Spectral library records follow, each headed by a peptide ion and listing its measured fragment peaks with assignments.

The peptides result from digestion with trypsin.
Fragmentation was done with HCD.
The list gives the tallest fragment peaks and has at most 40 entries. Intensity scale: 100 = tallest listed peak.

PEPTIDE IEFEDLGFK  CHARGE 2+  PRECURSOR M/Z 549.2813
* 120.081(14) = immonium F
* 129.102(5) = y1-18
* 143.118(6)
* 147.113(5) = y1
* 163.086(5)
* 171.113(9)
* 175.119(6)
* 178.318(10)
* 185.165(12)
* 191.081(5)
* 213.160(7)
* 215.139(56) = a2
* 243.134(33) = b2
* 249.123(4) = int. EF-28
* 250.153(6)
* 277.118(4) = int. EF
* 284.197(4)
* 290.149(4)
* 294.181(6) = y2
* 351.202(19) = y3
* 392.145(7) = int. FED
* 464.286(21) = y4
* 499.256(5)
* 499.298(28)
* 579.314(17) = y5
* 613.341(9)
* 644.372(12)
* 666.275(4)
* 684.378(10)
* 708.355(18) = y6
* 757.456(4)
* 808.382(9)
* 813.420(5)
* 814.477(10)
* 855.424(100) = y7
* 885.514(25)
* 900.452(6)
* 966.454(11) = y8-18
* 984.466(44) = y8
* 997.504(12)
Reliability: 99%

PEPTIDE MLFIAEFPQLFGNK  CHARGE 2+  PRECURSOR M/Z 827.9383
* 136.076(10)
* 148.507(6)
* 172.115(8)
* 178.315(23)
* 178.322(16)
* 185.128(6) = int. IA
* 201.087(7) = int. AE
* 201.123(8)
* 217.137(73) = a2
* 226.118(14) = int. PQ
* 233.165(36) = int. LF-28
* 245.132(90) = b2
* 261.159(27) = int. LF
* 314.171(8) = int. IAE
* 318.177(19) = y3
* 332.196(10) = int. FIA
* 339.202(13) = int. PQL
* 347.178(9)
* 392.200(75) = b3
* 419.348(7)
* 461.240(10) = int. FIAE
* 463.237(7)
* 465.246(32) = y4
* 477.289(8)
* 486.270(12) = int. FPQL
* 578.329(18) = y5
* 786.415(9) = y7-17
* 796.432(6)
* 803.440(100) = y7
* 867.468(7)
* 933.485(6) = y8-17
* 950.508(51) = y8
* 968.514(10)
* 1012.474(8)
* 1061.540(8) = y9-18
* 1079.549(45) = y9
* 1150.587(98) = y10
* 1182.610(8)
* 1263.669(33) = y11
* 1410.736(23) = y12
Reliability: 99%

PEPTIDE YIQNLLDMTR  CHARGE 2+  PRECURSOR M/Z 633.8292
* 120.081(21)
* 129.102(18)
* 136.076(56) = immonium Y
* 159.092(13)
* 173.055(14)
* 175.119(17) = y1
* 178.319(29)
* 185.165(92)
* 187.144(13)
* 201.123(65) = int. LD-28
* 213.160(41)
* 228.134(17) = int. NL
* 229.118(15) = int. LD
* 231.113(14)
* 249.123(19)
* 249.160(93) = a2
* 277.154(18) = b2
* 407.207(29) = y3
* 443.297(28)
* 486.750(29) = y8-18^2
* 522.234(39) = y4
* 557.340(13)
* 562.332(18)
* 658.388(19)
* 746.378(15)
* 748.401(31) = y6
* 778.394(16)
* 805.455(31)
* 806.459(31)
* 814.440(23)
* 817.415(17)
* 862.444(79) = y7
* 888.452(22)
* 898.546(14)
* 919.541(15)
* 959.488(16)
* 972.491(15) = y8-18
* 973.476(41) = b8-18
* 990.501(100) = y8
* 1020.589(16)
Reliability: 98%